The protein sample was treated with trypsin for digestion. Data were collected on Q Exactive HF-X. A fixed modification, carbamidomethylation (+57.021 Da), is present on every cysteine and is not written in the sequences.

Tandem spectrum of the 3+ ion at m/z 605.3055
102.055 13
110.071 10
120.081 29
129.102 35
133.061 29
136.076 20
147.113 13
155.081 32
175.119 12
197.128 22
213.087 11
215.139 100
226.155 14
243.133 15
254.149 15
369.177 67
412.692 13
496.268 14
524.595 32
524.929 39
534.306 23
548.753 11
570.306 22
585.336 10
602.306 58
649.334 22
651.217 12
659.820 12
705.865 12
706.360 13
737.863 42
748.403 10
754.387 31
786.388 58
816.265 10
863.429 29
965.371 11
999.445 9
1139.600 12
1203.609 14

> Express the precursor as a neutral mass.
Taking the proton mass 1.00728 off the m/z and then multiplying by 3 gives 1812.895 Da.

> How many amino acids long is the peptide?
16 residues.

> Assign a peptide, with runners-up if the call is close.
ELPGVDPDKDVDIM(+15.99)VR
Assignment confidence: 99%

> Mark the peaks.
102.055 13 a1+
110.071 10 ?
120.081 29 ?
129.102 35 ?
133.061 29 ?
136.076 20 ?
147.113 13 ?
155.081 32 internal PG
175.119 12 y1+
197.128 22 ?
213.087 11 internal DP
215.139 100 a2+
226.155 14 ?
243.133 15 b2+
254.149 15 internal PGV
369.177 67 internal PGVD
412.692 13 ?
496.268 14 ?
524.595 32 y14+++
524.929 39 y14+++ iso1
534.306 23 y4+
548.753 11 ?
570.306 22 y10-CH4SO++
585.336 10 y5-CH4SO+
602.306 58 y10++
649.334 22 y5+
651.217 12 ?
659.820 12 y11++
705.865 12 y13-CH4SO++
706.360 13 ?
737.863 42 y13++
748.403 10 y6+
754.387 31 y14-CH4SO++
786.388 58 y14++
816.265 10 ?
863.429 29 y7+
965.371 11 ?
999.445 9 ?
1139.600 12 y10-CH4SO+
1203.609 14 y10+